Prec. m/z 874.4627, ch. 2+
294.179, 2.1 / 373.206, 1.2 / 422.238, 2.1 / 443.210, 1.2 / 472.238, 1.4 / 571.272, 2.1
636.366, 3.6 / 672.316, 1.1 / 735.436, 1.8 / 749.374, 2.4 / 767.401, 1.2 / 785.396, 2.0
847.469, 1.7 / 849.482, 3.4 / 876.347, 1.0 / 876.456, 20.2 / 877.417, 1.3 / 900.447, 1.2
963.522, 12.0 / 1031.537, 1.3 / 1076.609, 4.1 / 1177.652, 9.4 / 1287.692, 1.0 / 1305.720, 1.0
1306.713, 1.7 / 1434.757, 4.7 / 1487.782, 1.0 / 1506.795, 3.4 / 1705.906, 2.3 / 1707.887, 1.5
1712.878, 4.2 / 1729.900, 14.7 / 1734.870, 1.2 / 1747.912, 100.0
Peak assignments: 1747.912 = precursor; 963.522 = y7; 1177.652 = y9; 1434.757 = y11; 1076.609 = y8; 636.366 = y4; 849.482 = y6; 422.238 = y3; 294.179 = y2; 571.272 = b5; 785.396 = b7; 735.436 = y5; 472.238 = internal EQTL; 767.401 = b7-H2O; 443.210 = b4; 672.316 = b6; 1287.692 = y10-H2O; 1305.720 = y10; 1487.782 = y12-H2O
Suggested sequence: ELAEQTLNNVK[hydroxyisobutyryl]QFK
Confidence: probable, 90%
Chemical formula: C77H126N20O26
Calculated monoisotopic mass: 1746.9152 Da
Precursor error: -2.5 ppm
Bond coverage: 10 of 13
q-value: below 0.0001
Protein match: ATP-dependent RNA helicase DDX1 (Ddx1, Q91VR5)
Location: 297-310
Organism: Mus musculus
Measured neutral mass: 1746.911 Da
Order not shown by the fragments: E1-A3, F13-K14

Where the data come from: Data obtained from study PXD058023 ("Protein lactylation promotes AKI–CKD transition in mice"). The sample material stems from Mus musculus. The sample: material: kidney. Proteins were proteolysed with trypsin. Which instrument? timsTOF Pro. Peaks come from MaxQuant's processed lists, in which most multiply charged fragments are given as 1+.